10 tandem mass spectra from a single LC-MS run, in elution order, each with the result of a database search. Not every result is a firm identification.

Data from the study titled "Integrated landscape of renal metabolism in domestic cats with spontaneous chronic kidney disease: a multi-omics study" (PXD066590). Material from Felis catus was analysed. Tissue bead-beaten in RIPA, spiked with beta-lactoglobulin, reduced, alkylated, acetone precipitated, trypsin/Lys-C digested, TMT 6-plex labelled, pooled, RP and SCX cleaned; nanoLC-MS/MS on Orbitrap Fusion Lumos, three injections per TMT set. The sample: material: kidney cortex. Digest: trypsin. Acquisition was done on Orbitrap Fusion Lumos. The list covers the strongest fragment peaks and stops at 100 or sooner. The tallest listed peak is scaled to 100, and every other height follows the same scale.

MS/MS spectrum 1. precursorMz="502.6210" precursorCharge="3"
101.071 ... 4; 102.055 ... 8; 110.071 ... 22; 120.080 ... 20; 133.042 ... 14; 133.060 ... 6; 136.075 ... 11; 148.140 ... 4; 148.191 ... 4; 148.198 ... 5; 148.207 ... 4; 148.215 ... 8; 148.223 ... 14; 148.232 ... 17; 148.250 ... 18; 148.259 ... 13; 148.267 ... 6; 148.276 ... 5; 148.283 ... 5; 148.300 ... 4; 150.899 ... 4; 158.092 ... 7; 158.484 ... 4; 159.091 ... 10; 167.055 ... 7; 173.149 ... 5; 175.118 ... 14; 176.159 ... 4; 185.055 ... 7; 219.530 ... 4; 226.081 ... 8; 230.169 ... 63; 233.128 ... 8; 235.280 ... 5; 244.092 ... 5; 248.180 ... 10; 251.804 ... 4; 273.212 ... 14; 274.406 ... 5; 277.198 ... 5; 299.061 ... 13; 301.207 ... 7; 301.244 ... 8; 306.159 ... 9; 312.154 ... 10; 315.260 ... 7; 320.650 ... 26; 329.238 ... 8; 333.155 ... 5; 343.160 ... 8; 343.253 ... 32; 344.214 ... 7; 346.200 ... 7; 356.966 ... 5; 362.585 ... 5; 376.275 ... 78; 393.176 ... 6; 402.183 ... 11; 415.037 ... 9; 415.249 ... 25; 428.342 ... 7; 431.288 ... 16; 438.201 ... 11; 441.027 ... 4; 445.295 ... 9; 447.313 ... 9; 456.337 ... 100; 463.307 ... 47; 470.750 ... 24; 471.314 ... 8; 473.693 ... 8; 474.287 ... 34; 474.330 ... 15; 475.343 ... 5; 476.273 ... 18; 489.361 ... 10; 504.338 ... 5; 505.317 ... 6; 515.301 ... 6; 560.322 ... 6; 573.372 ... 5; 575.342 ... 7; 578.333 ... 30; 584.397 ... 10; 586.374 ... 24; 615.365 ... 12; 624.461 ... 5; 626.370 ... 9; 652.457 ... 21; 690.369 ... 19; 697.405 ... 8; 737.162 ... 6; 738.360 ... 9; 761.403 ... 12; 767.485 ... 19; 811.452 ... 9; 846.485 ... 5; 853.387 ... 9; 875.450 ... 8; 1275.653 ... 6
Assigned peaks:
y1 +K[+229.1629]	376.275
y2 +S	463.307
y3 +D	578.333
y4 +C[+57.0215]	738.360
y5 +D	853.387
b1 +[+229.1629]-L	343.253
b2 +L	456.337
b4 +PV	652.457
b5 +D	767.485
y2-H2O	445.295
y3-H2O	560.322
a1	315.260
a2	428.342
a4	624.461
int PVD	312.154
imm(C(cam))	133.042
cleaved tag	230.169
First choice: [+229.1629]-LLPVDC[+57.0215]DSK[+229.1629] with an M+1 precursor [0.99]
Calculated monoisotopic mass: 1503.8373 Da
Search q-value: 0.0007

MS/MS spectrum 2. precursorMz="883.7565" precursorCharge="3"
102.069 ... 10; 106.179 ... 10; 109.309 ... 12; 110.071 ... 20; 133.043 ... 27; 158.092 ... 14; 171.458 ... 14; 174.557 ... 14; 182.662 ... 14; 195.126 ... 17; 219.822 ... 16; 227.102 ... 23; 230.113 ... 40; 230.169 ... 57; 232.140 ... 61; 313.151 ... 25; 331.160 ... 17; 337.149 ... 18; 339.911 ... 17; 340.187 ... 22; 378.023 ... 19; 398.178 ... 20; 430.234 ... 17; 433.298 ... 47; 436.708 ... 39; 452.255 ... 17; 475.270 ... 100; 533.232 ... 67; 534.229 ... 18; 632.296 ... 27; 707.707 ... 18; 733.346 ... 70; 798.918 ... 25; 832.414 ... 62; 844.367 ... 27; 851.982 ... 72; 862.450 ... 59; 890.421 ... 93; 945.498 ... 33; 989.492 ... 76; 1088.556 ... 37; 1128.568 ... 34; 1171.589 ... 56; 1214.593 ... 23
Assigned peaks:
y2 +GR	232.140
y5 +GED	533.232
y6 +V	632.296
y7 +T	733.346
y8 +V	832.414
y9 +I	945.498
y11 +PE	1171.589
b3 +[+229.1629]-SSA	475.270
b7	890.421
b8 +V	989.492
b9 +V	1088.556
y1-NH3	158.092
int PE	227.102
int PEI	340.187
imm(C(cam))	133.043
cleaved tag	230.169
First choice: [+229.1629]-SSAPC[+57.0215]TGVVC[+57.0215]DNPEIVTVGEDGR with an M+1 precursor [0.99]
Calculated monoisotopic mass: 2647.2421 Da
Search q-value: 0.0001

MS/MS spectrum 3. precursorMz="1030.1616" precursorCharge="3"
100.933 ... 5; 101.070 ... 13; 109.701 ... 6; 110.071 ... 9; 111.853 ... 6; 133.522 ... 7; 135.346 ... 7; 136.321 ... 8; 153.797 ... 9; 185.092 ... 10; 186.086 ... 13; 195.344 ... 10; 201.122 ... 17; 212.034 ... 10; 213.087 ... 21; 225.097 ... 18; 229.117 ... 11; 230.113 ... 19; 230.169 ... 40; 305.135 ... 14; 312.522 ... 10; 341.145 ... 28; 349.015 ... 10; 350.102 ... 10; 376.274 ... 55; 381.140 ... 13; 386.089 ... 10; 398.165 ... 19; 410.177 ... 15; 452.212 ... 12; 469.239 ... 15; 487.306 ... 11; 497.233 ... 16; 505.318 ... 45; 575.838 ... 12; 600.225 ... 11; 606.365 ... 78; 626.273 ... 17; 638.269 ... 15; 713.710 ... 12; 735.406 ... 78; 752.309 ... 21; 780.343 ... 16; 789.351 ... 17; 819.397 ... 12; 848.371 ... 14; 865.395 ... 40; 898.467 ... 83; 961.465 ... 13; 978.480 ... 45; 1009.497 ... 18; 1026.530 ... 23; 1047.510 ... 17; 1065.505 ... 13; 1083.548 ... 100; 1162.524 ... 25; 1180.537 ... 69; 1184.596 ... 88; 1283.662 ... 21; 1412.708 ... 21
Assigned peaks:
y1 +K[+229.1629]	376.274
y2 +E	505.318
y3 +T	606.365
y4 +E	735.406
y5 +Y	898.467
y6 +Q	1026.530
y7 +G	1083.548
y8 +T	1184.596
y9 +V	1283.662
y10 +E	1412.708
b2 +HS	225.097
b4 +QG	410.177
b6 +PM	638.269
b7 +N	752.309
b8 +L	865.395
b9 +L	978.480
b10 +S	1065.505
b11 +D	1180.537
b15++	789.351
y2-H2O	487.306
y6-NH3	1009.497
b8-NH3	848.371
b11-H2O	1162.524
b15-H2O++	780.343
int DP-CO	185.092
int QG	186.086
int LS	201.122
int DP	213.087
int VE	229.117
int PDQ	341.145
int PDQG	398.165
int PDQGV	497.233
int PDQGVE	626.273
imm(Q)	101.070
imm(H)	110.071
cleaved tag	230.169
First choice: HSQGPMNLLSDPDQGVEVTGQYETEK[+229.1629] [0.99]
Calculated monoisotopic mass: 3087.4658 Da
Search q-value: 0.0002

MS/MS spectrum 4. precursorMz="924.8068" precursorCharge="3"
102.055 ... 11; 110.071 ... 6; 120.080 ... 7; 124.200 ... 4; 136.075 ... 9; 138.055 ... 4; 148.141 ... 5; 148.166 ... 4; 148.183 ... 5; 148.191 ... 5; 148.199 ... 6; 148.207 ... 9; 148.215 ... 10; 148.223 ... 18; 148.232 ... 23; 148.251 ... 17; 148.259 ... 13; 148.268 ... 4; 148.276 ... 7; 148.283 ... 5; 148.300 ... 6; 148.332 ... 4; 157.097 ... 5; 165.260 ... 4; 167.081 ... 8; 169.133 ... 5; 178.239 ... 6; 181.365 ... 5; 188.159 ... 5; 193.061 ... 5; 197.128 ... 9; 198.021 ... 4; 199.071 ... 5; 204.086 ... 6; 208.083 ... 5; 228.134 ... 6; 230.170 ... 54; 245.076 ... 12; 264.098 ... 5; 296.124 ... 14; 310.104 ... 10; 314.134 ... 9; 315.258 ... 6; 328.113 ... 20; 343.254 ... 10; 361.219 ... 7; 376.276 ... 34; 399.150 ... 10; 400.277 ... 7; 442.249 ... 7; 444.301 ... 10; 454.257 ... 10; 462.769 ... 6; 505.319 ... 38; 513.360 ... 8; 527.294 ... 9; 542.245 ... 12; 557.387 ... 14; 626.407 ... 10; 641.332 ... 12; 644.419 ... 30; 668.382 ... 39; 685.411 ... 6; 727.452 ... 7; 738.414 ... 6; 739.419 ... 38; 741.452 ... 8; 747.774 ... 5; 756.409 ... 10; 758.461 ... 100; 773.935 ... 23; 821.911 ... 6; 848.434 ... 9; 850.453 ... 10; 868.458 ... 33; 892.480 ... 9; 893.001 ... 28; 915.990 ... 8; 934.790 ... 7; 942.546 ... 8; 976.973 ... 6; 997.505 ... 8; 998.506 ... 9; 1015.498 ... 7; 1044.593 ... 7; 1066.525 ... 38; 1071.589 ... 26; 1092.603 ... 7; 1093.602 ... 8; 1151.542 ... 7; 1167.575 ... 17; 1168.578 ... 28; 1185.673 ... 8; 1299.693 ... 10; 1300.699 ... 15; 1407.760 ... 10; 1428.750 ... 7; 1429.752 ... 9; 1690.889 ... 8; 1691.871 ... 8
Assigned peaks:
y1 +K[+229.1629]	376.276
y2 +E	505.319
y3 +Y	668.382
y4 +A	739.419
y5 +E	868.458
y6 +E	997.505
b1 +[+229.1629]-I	343.254
b2 +T	444.301
b3 +L	557.387
b4 +S	644.419
b5 +N	758.461
b7 +PS	942.546
b8 +E	1071.589
b10 +LD	1299.693
b11 +E	1428.750
y5-H2O	850.453
y7-H2O	1066.525
y8-CH4SO	1167.575
b4-H2O	626.407
a1	315.258
int PSE-H2O	296.124
int PSE	314.134
int PSELD	542.245
imm(E)	102.055
imm(Y)	136.075
cleaved tag	230.170
y6 iso1	998.506
b10 iso1	1300.699
b11 iso1	1429.752
First choice: [+229.1629]-ITLSNPSELDELM[+15.9949]SEEAYEK[+229.1629] [0.90]
Calculated monoisotopic mass: 2771.3829 Da
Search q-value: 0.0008

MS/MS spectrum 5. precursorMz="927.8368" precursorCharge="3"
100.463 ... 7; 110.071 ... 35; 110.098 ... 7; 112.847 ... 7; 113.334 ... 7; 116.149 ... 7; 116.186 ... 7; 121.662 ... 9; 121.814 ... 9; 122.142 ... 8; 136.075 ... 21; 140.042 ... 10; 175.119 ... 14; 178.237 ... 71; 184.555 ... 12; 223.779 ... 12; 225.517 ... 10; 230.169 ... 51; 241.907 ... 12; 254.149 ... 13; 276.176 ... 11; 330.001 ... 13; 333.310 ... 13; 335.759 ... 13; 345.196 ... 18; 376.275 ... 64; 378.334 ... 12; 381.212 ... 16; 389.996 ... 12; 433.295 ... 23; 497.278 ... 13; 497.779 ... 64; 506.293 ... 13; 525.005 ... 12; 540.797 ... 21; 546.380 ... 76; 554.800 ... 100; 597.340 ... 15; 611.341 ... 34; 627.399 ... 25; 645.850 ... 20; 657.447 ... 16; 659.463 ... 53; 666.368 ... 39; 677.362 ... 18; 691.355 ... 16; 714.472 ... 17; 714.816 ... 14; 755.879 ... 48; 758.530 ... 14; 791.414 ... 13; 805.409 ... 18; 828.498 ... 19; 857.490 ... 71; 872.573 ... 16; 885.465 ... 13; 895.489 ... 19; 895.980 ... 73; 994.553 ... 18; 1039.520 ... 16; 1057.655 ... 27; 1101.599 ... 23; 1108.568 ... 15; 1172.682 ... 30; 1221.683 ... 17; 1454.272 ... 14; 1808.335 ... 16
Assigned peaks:
y1 +K[+229.1629]	376.275
y3 +GL	546.380
y4 +I	659.463
y5 +V	758.530
y6 +N	872.573
y8 +GQ	1057.655
y9 +N[+0.9840]	1172.682
b4	627.399
b6 +TE	857.490
b7 +H	994.553
b7++	497.779
b8++ +N	554.800
b9 +I	1221.683
b9++	611.341
b10++ +C[+57.0215]	691.355
b11++ +E	755.879
b12++ +V	805.409
y14-H2O++	885.465
imm(H)	110.071
cleaved tag	230.169
First choice: [+229.1629]-NGLLTEHNIC[+57.0215]EVN[+0.9840]GQNVIGLK[+229.1629] [0.90]
Calculated monoisotopic mass: 2780.4897 Da

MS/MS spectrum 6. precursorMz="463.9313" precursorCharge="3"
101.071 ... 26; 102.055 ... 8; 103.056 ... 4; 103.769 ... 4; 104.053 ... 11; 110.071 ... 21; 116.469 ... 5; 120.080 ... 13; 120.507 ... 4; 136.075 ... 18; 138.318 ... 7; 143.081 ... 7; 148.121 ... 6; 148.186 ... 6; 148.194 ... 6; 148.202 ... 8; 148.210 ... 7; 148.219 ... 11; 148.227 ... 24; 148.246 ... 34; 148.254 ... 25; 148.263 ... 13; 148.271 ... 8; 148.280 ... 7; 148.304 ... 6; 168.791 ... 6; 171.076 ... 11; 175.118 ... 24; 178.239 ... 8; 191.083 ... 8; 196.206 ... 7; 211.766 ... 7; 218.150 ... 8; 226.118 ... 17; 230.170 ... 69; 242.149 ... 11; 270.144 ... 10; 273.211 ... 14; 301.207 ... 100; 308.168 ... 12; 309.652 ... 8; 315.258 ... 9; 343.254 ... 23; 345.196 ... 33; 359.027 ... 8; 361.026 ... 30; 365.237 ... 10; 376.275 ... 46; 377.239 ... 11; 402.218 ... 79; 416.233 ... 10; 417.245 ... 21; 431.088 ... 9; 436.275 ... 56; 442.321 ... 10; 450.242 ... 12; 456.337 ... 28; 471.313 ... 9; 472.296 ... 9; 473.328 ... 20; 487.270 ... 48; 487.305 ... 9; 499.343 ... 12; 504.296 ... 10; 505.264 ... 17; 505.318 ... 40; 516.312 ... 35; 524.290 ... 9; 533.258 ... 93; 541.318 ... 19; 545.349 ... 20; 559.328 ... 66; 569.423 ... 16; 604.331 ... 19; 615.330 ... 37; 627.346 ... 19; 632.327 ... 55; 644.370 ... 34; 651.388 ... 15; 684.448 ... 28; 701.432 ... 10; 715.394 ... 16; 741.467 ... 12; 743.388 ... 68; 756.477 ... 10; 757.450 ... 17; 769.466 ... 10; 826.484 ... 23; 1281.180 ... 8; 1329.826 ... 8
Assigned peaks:
y1 +R	175.118
y3 +LE	417.245
y4 +V	516.312
y5 +Q	644.370
y6 +L	757.450
b2 +[+229.1629]-GD	402.218
b3 +M	533.258
b4 +V	632.327
y5-NH3	627.346
a3	505.264
a4	604.331
imm(Q)	101.071
imm(E)	102.055
imm(M)	104.053
cleaved tag	230.170
First choice: [+229.1629]-GDMVLQVLER with an M+1 precursor [0.99]
Calculated monoisotopic mass: 1387.7696 Da
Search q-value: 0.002

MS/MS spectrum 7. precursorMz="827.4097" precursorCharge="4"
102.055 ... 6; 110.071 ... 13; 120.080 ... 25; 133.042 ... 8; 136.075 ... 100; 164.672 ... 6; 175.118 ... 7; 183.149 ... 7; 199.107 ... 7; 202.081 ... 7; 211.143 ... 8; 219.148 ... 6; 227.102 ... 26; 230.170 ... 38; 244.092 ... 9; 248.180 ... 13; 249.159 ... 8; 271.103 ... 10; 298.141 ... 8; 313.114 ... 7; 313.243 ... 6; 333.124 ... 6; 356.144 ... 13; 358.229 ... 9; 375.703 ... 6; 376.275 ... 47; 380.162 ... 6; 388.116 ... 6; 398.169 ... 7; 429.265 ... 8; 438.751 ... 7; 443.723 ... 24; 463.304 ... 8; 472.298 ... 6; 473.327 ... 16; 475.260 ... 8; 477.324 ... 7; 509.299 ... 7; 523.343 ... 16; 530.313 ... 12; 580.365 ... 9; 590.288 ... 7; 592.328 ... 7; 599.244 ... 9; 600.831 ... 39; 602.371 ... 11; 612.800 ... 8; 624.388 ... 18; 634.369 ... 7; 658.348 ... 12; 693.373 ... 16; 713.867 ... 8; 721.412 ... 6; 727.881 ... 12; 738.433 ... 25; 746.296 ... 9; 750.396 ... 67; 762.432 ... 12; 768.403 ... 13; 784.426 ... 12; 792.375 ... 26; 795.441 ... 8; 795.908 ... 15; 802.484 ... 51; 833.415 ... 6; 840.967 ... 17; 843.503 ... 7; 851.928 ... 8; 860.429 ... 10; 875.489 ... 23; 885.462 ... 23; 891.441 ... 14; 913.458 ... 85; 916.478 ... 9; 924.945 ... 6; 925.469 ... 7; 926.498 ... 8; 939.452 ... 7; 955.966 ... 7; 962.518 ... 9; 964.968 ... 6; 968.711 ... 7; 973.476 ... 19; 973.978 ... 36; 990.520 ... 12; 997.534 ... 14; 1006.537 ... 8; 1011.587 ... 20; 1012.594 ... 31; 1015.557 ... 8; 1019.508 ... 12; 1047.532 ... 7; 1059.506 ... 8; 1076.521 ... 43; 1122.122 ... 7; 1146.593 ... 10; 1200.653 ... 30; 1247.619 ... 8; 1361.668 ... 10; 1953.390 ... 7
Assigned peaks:
y1 +K[+229.1629]	376.275
y2 +F	523.343
y3 +T	624.388
y4 +N	738.433
y5 +H	875.489
y6 +D	990.520
y8 +PL	1200.653
y8++	600.831
y9++ +D	658.348
y11++ +FQ	795.908
y12++ +E	860.429
y13++ +E	924.945
y14++ +P	973.476
b1 +[+229.1629]-Q	358.229
b2 +A	429.265
b3 +T	530.313
b4 +Y	693.373
b5 +G	750.396
b6 +Y	913.458
b7 +Y	1076.521
y4-NH3	721.412
y10-NH3++	713.867
y14-NH3++	964.968
b7-NH3	1059.506
a6	885.462
int PL-CO	183.149
int PE-CO	199.107
int PL	211.143
int PE	227.102
int QD	244.092
int PEE	356.144
int GNPE	398.169
int PEEFQD	746.296
imm(E)	102.055
imm(H)	110.071
imm(F)	120.080
imm(Y)	136.075
cleaved tag	230.170
y14++ iso1	973.978
First choice: [+229.1629]-QATYGYYLGNPEEFQDPLDHNTFK[+229.1629] with an M+1 precursor [0.95]
Calculated monoisotopic mass: 3304.6083 Da
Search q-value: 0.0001

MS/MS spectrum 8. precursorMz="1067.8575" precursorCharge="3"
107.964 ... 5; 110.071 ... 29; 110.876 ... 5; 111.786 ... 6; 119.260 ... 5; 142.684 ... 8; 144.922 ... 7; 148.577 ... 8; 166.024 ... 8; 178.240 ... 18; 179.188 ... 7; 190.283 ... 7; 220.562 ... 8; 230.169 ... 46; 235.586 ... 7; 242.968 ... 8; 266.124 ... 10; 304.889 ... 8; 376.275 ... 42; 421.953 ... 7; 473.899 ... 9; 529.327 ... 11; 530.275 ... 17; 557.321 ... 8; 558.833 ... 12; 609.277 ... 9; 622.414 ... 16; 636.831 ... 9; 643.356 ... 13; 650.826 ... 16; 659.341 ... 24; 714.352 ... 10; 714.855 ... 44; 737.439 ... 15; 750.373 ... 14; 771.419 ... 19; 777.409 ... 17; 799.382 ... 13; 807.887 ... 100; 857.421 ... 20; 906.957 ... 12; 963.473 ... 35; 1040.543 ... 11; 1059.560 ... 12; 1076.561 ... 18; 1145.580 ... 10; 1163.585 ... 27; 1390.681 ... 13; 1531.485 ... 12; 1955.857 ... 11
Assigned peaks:
y1 +K[+229.1629]	376.275
y3 +FV	622.414
y4 +D	737.439
y7 +STD	1040.543
b4	557.321
b6 +GY	777.409
b8 +GE	963.473
b9 +L	1076.561
b10 +S	1163.585
b11++ +H	650.826
b12++ +Q	714.855
b13++ +A	750.373
b14++ +D	807.887
b15++ +V	857.421
b16++ +V	906.957
b10-H2O	1145.580
b14-NH3++	799.382
a4	529.327
int HQ	266.124
imm(H)	110.071
cleaved tag	230.169
First choice: [+229.1629]-GGNVGYGELSHQADVVMSMSTDDFVK[+229.1629] [0.75]; another sequence or form [0.25]

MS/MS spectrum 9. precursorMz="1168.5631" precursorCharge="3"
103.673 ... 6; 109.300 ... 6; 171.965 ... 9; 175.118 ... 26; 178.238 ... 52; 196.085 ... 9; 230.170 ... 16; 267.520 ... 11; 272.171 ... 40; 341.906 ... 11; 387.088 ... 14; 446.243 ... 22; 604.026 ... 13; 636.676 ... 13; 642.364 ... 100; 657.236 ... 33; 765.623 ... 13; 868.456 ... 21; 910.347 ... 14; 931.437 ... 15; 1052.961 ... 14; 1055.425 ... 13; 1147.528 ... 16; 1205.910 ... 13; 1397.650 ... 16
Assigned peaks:
y1 +R	175.118
y7	931.437
y9 +SE	1147.528
b2 +[+229.1629]-TD	446.243
b4 +PV	642.364
b6 +PE	868.456
b11	1397.650
int PEEGED	657.236
cleaved tag	230.170
First choice: [+229.1629]-TDPVPEEGEDVAATISATETLSEEEQQELR with an M+1 precursor [0.60]; another sequence or form [0.40]

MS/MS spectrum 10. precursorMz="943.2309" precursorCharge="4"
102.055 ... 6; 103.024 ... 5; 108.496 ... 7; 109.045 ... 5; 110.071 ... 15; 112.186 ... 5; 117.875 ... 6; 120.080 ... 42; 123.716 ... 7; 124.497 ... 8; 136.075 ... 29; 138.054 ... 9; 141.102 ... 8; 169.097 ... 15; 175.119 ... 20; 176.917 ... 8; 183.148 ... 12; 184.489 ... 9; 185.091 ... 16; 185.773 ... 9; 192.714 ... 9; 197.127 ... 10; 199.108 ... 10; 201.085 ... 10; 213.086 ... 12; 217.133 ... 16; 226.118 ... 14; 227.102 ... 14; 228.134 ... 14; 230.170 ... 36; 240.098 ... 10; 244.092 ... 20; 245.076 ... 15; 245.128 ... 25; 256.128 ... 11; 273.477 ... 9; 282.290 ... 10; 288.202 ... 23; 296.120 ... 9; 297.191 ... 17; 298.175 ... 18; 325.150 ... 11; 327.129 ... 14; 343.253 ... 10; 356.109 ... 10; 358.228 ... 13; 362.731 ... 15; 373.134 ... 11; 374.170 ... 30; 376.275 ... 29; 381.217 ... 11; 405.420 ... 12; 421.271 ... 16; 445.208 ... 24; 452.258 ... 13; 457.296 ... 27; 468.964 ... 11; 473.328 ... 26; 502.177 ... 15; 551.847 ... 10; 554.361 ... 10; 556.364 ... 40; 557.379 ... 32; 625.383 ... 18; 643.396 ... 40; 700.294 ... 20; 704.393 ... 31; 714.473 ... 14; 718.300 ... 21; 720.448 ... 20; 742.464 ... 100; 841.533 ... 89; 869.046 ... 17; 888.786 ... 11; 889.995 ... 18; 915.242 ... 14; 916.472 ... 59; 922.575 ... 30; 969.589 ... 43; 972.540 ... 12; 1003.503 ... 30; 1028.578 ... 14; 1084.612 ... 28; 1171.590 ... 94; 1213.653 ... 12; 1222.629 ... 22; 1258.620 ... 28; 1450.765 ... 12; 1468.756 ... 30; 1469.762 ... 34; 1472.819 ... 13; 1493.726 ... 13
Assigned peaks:
y1 +R	175.119
y2 +L	288.202
y6	704.393
y8 +PD	916.472
y9 +S	1003.503
y11 +PA	1171.590
y12 +S	1258.620
y14 +PL	1468.756
b1 +[+229.1629]-Q	358.228
b2 +V	457.296
b3 +V	556.364
b4 +S	643.396
b5 +V	742.464
b6 +V	841.533
b7 +Q	969.589
b8 +D	1084.612
b9 +E	1213.653
b4-H2O	625.383
a5	714.473
int PA-CO	141.102
int PA	169.097
int SP	185.091
int EP-CO	199.108
int EA	201.085
int PD	213.086
int PF-CO	217.133
int EP	227.102
int VQ	228.134
int QD	244.092
int DE	245.076
int PF	245.128
int SPA	256.128
int PLS	298.175
int QDE	373.134
int PFE	374.170
int PFEA	445.208
int QDEE	502.177
imm(E)	102.055
imm(F)	120.080
cleaved tag	230.170
y14 iso1	1469.762
First choice: [+229.1629]-QVVSVVQDEEAGLPFEAGSEPLSPASPDSVTELR with an M+1 precursor [0.99]
Calculated monoisotopic mass: 3767.8944 Da
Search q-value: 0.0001